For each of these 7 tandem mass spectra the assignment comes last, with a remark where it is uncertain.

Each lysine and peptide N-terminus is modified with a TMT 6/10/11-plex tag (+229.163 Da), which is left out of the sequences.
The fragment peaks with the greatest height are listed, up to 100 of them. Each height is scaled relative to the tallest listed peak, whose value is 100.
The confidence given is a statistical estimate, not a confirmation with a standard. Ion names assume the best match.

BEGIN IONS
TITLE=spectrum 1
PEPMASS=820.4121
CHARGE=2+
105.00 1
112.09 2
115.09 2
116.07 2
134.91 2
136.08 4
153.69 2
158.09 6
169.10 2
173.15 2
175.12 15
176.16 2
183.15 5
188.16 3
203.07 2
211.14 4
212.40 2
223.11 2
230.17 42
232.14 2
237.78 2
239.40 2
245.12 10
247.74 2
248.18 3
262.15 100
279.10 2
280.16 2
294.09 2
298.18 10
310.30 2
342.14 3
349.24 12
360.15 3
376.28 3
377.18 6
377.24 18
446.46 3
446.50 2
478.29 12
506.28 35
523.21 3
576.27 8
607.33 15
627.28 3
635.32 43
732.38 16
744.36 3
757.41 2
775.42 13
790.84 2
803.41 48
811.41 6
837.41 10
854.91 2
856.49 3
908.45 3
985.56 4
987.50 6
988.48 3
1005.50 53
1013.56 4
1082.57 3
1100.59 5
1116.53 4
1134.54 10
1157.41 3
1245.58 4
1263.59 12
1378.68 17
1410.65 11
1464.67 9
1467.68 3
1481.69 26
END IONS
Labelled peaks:
175.12: y1
262.15: y2
377.18: y3
627.28: y5
837.41: y7
908.45: y8
1005.50: y9
1134.54: y10
1263.59: y11
377.24: b1
506.28: b2
635.32: b3
732.38: b4
803.41: b5
1013.56: b7
1100.59: b8
1378.68: b10
158.09: y1-NH3
245.12: y2-NH3
360.15: y3-NH3
523.21: y4-NH3
987.50: y9-H2O
988.48: y9-NH3
1116.53: y10-H2O
1245.58: y11-H2O
1082.57: b8-H2O
349.24: a1
478.29: a2
607.33: a3
775.42: a5
985.56: a7
811.41: parent-H2O^2+
169.10: int. PA
183.15: int. PL-CO
203.07: int. DS
211.14: int. PL
279.10: int. YD
280.16: int. PLS-H2O
298.18: int. PLS
576.27: int. PLSYD
112.09: immonium R-NH3
136.08: immonium Y
230.17: whole tag
Candidate peptides:
1. FEEPAPLSYDSR	almost certain, 99%
Error: +0.2 ppm

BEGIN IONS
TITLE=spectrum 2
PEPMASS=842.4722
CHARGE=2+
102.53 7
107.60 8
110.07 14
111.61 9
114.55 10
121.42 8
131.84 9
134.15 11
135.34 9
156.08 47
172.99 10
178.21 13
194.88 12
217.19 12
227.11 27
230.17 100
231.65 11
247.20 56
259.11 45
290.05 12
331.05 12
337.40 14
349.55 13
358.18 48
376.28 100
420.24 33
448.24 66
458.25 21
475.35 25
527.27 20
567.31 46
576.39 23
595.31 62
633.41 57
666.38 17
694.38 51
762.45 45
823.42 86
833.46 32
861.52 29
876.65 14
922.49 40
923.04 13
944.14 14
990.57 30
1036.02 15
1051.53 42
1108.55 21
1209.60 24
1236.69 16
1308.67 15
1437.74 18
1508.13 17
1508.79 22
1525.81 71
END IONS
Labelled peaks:
376.28: y1
475.35: y2
576.39: y3
633.41: y4
762.45: y5
861.52: y6
990.57: y7
1236.69: y9
448.24: b1
595.31: b2
694.38: b3
823.42: b4
922.49: b5
1051.53: b6
1108.55: b7
1209.60: b8
1308.67: b9
420.24: a1
567.31: a2
666.38: a3
833.46: parent-H2O^2+
230.17: whole tag
Candidate peptides:
1. W[Dioxidation]FVEVEGTVK	highly likely, 90%
Error: +0.8 ppm | Source protein: Acetyl-CoA carboxylase 1 (ACACA, A0A8C0RX08)

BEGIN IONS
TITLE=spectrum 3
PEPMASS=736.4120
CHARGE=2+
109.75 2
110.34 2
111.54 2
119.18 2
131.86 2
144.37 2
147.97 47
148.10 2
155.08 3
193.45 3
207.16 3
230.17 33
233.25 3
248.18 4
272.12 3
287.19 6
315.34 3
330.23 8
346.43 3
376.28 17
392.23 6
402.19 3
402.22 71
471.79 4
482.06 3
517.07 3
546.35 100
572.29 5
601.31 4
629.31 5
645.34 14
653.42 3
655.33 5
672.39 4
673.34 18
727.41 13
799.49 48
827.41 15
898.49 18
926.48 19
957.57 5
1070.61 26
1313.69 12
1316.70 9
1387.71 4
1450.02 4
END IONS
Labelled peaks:
376.28: y1
546.35: y3
799.49: y6
1070.61: y9
287.19: b1
402.22: b2
572.29: b4
673.34: b5
827.41: b7
926.48: b8
655.33: b5-H2O
645.34: a5
898.49: a8
727.41: parent-H2O^2+
155.08: int. PG
272.12: int. P[Oxidation]GT
230.17: whole tag
Candidate peptides:
1. GDP[Oxidation]GTPGVP[Oxidation]GK	more likely than not, 75%

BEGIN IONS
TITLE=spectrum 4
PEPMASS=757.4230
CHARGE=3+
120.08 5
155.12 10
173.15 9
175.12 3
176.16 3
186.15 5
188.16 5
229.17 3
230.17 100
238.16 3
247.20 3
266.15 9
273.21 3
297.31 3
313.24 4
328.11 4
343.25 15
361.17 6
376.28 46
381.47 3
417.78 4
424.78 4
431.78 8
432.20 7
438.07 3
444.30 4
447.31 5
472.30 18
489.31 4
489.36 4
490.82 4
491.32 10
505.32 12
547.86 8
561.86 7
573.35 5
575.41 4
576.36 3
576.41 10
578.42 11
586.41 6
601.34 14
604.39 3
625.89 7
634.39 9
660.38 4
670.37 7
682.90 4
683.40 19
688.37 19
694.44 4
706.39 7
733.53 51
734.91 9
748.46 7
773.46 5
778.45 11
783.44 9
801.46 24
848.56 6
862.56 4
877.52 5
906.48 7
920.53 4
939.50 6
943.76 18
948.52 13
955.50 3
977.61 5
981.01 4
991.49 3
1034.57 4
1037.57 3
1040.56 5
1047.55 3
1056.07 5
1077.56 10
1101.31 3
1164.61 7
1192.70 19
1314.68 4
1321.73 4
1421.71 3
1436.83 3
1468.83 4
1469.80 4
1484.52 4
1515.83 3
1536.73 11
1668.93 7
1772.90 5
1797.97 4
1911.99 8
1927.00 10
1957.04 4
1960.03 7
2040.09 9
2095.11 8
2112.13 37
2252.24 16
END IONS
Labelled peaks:
376.28: y1
733.53: y2
848.56: y3
424.78: y3^2+
977.61: y4
489.31: y4^2+
1192.70: y6
1321.73: y7
734.91: y8^2+
1668.93: y10
1797.97: y11
1927.00: y12
343.25: b1
472.30: b2
601.34: b3
688.37: b4
801.46: b5
948.52: b6
1077.56: b7
1164.61: b8
1421.71: b10
1536.73: b11
955.50: y12-NH3^2+
670.37: b4-H2O
783.44: b5-H2O
444.30: a2
573.35: a3
660.38: a4
773.46: a5
920.53: a6
120.08: immonium F
230.17: whole tag
Candidate peptides:
1. IEESLFESQEDKK selected as M+1	almost certain, 99%

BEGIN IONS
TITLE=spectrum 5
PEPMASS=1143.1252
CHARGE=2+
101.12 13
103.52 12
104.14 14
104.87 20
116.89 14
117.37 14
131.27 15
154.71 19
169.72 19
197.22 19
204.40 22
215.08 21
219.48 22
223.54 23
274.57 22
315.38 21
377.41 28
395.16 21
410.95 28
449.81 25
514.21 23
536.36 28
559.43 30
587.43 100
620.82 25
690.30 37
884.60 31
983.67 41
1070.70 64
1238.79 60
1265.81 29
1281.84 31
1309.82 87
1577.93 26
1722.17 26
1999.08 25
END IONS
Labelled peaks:
690.30: y7
587.43: b1
884.60: b4
983.67: b5
1070.70: b6
1238.79: b8
1309.82: b9
1577.93: b12-NH3
559.43: a1
514.21: int. PTEGE
Candidate peptides:
1. KPVTVSPAAPTSPTEGEAS selected as M+1	highly likely, 90%

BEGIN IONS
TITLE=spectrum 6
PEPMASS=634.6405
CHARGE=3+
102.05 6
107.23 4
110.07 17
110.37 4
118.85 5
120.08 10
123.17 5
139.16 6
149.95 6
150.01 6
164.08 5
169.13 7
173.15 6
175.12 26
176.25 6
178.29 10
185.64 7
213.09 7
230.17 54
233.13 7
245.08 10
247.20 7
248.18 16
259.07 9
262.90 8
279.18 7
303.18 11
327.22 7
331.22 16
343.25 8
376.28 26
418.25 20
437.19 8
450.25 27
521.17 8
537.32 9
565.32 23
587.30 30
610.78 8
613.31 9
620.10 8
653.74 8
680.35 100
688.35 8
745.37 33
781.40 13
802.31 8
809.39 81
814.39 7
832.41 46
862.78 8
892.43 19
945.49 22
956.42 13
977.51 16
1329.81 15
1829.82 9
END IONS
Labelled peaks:
175.12: y1
303.18: y2
450.25: y3
587.30: y4
688.35: y5
745.37: y6
832.41: y7
945.49: y8
331.22: b1
418.25: b2
565.32: b3
680.35: b4
809.39: b5
956.42: b6
814.39: y7-H2O
892.43: b6-CH4SO
537.32: a3
781.40: a5
245.08: int. DE
102.05: immonium E
110.07: immonium H
120.08: immonium F
230.17: whole tag
Candidate peptides:
1. TSFDEM[Oxidation]LSGTHFQR selected as M+1	almost certain, 99%
Source protein: 2-oxoglutarate dehydrogenase complex component E1 (OGDH, A0A8C0TID3)

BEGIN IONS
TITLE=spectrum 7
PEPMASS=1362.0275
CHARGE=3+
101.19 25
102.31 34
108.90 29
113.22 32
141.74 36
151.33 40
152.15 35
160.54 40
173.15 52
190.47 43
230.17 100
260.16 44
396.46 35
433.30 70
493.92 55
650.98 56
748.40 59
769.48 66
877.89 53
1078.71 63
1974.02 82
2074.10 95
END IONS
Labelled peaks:
433.30: y2
748.40: y5
1974.02: b17
230.17: whole tag
Candidate peptides:
1. LIAASSRPNQASSEGQFVVLSSSQSEESDLGEEGK selected as M+2	about even, 60%

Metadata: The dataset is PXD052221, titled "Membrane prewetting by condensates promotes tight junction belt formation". The biological source of the sample is Canis lupus familiaris. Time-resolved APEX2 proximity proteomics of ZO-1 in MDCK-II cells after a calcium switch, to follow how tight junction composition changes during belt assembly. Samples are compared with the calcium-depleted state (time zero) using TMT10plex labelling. Proteolysis was carried out with trypsin. The instrument was Orbitrap Fusion Lumos.